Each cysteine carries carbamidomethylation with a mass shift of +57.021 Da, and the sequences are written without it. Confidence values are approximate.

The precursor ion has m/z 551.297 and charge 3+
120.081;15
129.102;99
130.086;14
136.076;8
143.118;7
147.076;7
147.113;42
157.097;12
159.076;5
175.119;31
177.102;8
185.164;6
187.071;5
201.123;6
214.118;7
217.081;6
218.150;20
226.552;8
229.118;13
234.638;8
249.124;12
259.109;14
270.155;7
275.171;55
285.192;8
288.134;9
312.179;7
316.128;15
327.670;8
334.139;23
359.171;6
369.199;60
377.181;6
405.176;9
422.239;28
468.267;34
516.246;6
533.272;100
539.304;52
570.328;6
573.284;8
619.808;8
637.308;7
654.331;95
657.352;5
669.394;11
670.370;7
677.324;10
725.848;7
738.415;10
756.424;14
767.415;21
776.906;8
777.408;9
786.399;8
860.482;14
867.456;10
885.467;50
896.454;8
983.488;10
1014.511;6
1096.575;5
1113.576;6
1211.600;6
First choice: VGGVKDLSEIDAVGHR (near certain, 99%)
Mods: none
Theoretical neutral mass: 1650.8689 Da
Matched intensity: 56%
Backbone bonds with an ion: 14 of 15
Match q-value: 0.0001
From protein: Acetate kinase (ackA, H9UAT5)
Position in protein: 75-90
Protein's organism: Fervidobacterium pennivorans
Residues the ladder does not order: V4-K5
Peak annotations: a2+ at 129.102; b2+ at 157.097; internal-DA-CO at 159.076; y1+ at 175.119; internal-DA at 187.071; internal-LS at 201.123; b3+ at 214.118; internal-SE at 217.081; internal-DL at 229.118; y4++ at 234.638; y5++ at 270.155; internal-GVK at 285.192; y2+ at 312.179; y6++ at 327.670; y3+ at 369.199; y4+ at 468.267; y5+ at 539.304; y6-NH3+ at 637.308; y6+ at 654.331; b7+ at 669.394; b8-H2O+ at 738.415; b8+ at 756.424; y7+ at 767.415; y15++ at 776.906; y15++ iso1 at 777.408; b9-H2O+ at 867.456; b9+ at 885.467; y8+ at 896.454; y9+ at 983.488; y10+ at 1096.575; b11+ at 1113.576; y11+ at 1211.600

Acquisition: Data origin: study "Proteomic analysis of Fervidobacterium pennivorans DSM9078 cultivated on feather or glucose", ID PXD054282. Sampled organism(s): Fervidobacterium pennivorans DSM 9078. Recorded for this sample: strain: DSM 9078; genome: CP003260. Peptides were generated by digestion with trypsin. Acquisition instrument: Orbitrap Exploris 480.